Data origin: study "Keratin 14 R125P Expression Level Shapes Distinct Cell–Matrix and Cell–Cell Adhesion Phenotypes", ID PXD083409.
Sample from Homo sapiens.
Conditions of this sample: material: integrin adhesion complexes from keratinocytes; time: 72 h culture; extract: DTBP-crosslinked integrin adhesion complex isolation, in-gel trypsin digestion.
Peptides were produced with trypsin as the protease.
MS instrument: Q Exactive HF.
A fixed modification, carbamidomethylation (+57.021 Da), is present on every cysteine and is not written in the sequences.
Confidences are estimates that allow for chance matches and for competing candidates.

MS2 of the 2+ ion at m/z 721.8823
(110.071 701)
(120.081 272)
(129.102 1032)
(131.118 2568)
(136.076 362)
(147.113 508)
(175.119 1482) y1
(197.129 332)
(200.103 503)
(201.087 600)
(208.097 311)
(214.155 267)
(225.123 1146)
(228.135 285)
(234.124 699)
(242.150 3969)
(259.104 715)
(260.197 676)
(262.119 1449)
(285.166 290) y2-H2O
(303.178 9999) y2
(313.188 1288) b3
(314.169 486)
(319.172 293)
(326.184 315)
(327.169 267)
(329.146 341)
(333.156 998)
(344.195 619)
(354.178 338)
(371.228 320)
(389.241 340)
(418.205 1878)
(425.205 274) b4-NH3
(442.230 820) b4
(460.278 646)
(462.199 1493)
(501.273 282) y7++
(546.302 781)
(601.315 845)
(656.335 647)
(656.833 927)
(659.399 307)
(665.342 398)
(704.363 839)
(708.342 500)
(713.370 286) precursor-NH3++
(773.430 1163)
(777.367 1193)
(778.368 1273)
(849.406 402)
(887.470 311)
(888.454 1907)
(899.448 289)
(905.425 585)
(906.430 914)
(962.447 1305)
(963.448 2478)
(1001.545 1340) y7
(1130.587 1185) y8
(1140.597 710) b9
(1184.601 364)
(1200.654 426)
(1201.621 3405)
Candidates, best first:
* ALQEWRERAQR - 0.90
Modified residues: none
Chemical formula: C61H99N23O18
Monoisotopic mass: 1441.7538 Da
Backbone bonds with an ion: 4 of 10
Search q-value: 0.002
Taxon: Homo sapiens